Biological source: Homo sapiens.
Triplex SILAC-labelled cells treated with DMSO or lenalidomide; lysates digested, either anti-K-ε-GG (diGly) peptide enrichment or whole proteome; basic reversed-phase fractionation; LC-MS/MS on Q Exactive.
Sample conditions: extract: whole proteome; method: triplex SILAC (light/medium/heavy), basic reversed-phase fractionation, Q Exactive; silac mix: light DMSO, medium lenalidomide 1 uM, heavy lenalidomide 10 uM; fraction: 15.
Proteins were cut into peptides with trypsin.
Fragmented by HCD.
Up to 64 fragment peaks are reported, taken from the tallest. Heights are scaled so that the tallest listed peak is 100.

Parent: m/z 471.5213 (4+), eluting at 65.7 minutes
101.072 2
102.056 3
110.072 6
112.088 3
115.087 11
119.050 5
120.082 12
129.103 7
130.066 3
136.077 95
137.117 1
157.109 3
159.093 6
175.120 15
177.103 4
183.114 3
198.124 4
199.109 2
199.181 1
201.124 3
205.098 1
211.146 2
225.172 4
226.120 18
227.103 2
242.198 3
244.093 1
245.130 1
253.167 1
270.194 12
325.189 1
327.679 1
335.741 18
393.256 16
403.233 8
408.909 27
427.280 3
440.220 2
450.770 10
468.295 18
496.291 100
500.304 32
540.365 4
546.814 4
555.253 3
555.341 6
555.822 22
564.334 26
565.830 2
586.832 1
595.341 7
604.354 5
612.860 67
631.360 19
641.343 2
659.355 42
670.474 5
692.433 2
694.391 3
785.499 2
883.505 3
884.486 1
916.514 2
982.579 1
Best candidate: RLPEYPQVDDLLLRR, 0.99
Mods: none
Chemical formula: C84H139N25O24
Calculated monoisotopic mass: 1882.0425 Da
Mass error: +7.2 ppm
Cleavages seen: 9 of 14
Species: Homo sapiens
Observed mass: 1882.056 Da
Annotation:
b4: 496.29
imm(Y): 136.08
y10++: 612.86
b5: 659.36
y8++: 500.30
y10+++: 408.91
y9++: 564.33
y9-NH3++: 555.82
a5: 631.36
y5++: 335.74
a4: 468.30
PQ internal: 226.12
y6++: 393.26
y1: 175.12
b2: 270.19
y7++: 450.77
y5: 670.47
PQ-CO internal: 198.12
y4-NH3: 540.37
y3-NH3: 427.28
a2: 242.20
imm(E): 102.06
y11++: 694.39
y1-H2O: 157.11
y7-NH3: 883.51
imm(R-NH3): 112.09
PE-CO internal: 199.11
imm(Q): 101.07
LP internal: 211.15
y6: 785.50
b5-H2O: 641.34
PE internal: 227.10
PQVD internal: 440.22
y8-NH3: 982.58
b2-NH3: 253.17
PQV internal: 325.19